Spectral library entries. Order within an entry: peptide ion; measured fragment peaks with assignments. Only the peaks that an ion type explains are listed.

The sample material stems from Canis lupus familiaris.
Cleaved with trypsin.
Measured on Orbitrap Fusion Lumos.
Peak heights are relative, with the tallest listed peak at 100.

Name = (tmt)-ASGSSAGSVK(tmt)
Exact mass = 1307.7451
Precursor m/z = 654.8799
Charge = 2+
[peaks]
230.170	100 intact tag
376.275	56 y1+
619.399	38 y4+
834.412	36 b8+
645.876	30 p-H2O++
273.213	29 a1+
747.383	20 b7+
921.523	19 y8+
301.207	19 b1+
388.240	16 b2+
Estimated probability: 99%